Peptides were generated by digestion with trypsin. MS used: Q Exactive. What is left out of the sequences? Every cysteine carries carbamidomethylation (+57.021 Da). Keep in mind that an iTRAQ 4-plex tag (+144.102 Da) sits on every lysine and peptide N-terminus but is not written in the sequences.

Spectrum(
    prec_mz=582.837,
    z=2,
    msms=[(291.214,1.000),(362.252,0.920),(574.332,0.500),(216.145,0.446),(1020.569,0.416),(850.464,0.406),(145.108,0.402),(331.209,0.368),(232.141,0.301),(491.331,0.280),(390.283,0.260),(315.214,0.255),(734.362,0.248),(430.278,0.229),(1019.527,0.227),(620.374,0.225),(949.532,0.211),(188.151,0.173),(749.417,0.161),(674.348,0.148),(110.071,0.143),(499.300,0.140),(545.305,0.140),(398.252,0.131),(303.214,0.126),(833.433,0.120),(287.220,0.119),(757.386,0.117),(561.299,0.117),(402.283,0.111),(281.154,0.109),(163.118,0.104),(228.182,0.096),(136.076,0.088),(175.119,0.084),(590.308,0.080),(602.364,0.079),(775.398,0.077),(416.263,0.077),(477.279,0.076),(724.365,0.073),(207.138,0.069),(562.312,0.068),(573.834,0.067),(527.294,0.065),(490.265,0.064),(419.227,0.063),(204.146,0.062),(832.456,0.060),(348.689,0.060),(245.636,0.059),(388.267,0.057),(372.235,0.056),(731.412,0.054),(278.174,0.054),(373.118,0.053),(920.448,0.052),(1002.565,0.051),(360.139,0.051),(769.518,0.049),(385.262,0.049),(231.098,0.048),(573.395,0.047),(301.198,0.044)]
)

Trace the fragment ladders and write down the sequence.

Taking the precursor at m/z 582.837 with its charge of 2+, we get a neutral mass of 1163.659 Da.

The y-ion series, read from the C-terminus, with a start of 19.018 (water plus a proton):
y1 291.214: +272.196 = K(+144.10)
y2 390.283: +99.069 = V
y3 491.331: +101.048 = T
y4 620.374: +129.043 = E
y5 749.417: +129.043 = E
y6 850.464: +101.047 = T
y7 949.532: +99.068 = V
Step from the final y ion to the whole peptide (MH+): 215.13 = A with the terminal +144.10

Here is the b series, read from the N-terminus and starting from a proton (1.007):
b1 216.145: +215.138 = A with the terminal +144.10
b2 315.214: +99.069 = V
b3 416.263: +101.049 = T
b4 545.305: +129.042 = E
b5 674.348: +129.043 = E
b6 775.398: +101.050 = T
Remaining mass between the last b ion and MH+ - H2O: 371.26 = a gap (could be K(+144.10) + V, in either order)

The spectrum is assigned to AVTEETVK, calculated mass 1163.664 Da.

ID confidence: 99%
Ions assigned: 145.108 is cleaved tag; 188.151 is a1; 216.145 is b1; 231.098 is TE internal; 287.220 is a2; 291.214 is y1; 315.214 is b2; 360.139 is TEE internal; 388.267 is a3; 390.283 is y2; 398.252 is b3-H2O; 416.263 is b3; 491.331 is y3; 527.294 is b4-H2O; 545.305 is b4; 573.834 is prec-H2O++; 574.332 is prec-NH3++; 602.364 is y4-H2O; 620.374 is y4; 674.348 is b5; 731.412 is y5-H2O; 749.417 is y5; 757.386 is b6-H2O; 775.398 is b6; 832.456 is y6-H2O; 833.433 is y6-NH3; 850.464 is y6; 949.532 is y7